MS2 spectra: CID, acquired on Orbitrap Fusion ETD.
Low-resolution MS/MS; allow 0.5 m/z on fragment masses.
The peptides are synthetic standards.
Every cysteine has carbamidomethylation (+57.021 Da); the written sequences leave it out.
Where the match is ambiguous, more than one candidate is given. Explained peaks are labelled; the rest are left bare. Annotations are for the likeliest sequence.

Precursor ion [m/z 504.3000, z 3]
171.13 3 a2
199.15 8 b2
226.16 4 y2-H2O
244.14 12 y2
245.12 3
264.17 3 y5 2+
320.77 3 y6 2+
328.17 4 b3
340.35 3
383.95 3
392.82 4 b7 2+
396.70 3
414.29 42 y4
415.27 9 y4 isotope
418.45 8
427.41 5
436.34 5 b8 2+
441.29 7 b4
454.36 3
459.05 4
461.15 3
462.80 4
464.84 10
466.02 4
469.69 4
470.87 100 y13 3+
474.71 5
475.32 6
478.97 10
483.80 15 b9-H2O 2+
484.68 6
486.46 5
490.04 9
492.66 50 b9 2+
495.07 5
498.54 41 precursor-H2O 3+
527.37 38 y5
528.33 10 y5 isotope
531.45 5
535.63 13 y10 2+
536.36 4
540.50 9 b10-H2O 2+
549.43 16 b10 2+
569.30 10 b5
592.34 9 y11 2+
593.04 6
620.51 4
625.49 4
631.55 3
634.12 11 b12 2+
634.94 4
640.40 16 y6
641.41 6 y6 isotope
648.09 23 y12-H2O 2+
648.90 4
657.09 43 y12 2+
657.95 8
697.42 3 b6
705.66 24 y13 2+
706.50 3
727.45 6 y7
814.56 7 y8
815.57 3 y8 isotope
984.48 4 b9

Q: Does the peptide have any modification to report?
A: No, there is none to report.

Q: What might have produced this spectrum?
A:
1. TPELKQSSLLGLPK (0.99)

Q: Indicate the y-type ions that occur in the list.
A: y2, y4, y5, y6, y7, y8, y10, y11, y12 and y13.

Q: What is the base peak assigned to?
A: m/z 470.87 is y13 3+: the last 13 residues (PELKQSSLLGLPK), charge 3+.

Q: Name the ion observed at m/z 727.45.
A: You are looking at y7 at m/z 727.45, which corresponds to the last 7 residues (SLLGLPK), charge 1+.